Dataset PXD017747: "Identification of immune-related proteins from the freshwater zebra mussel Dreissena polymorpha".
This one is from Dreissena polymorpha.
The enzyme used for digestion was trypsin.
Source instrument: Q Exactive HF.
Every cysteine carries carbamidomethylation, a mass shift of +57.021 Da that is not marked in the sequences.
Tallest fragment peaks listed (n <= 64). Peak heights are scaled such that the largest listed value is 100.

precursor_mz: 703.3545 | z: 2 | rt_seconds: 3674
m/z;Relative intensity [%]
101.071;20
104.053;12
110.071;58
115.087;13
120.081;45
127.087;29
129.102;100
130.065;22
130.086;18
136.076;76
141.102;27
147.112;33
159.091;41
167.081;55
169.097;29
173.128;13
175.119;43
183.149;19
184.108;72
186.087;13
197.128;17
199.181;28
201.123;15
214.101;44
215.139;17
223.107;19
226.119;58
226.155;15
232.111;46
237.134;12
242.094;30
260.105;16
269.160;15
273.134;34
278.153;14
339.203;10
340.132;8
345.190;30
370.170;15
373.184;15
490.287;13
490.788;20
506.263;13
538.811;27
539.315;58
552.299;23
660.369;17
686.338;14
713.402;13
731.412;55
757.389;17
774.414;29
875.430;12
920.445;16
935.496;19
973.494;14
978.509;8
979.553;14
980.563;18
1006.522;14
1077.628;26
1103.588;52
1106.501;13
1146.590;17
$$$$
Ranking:
  QMPAGFPK(carb)VEMK 65%
  something unlisted 35%
Measured neutral mass: 1404.694 Da
Ions assigned: 101.071 is a1+; 104.053 is Imm-M; 120.081 is Imm-F; 129.102 is y1-H2O+; 130.086 is y1-NH3+; 147.112 is y1+; 232.111 is a2+; 242.094 is b2-H2O+; 260.105 is b2+; 278.153 is y2+; 340.132 is b3-NH3+; 506.263 is y4+; 757.389 is y6-NH3+; 774.414 is y6+; 978.509 is y8+; 1146.590 is y10+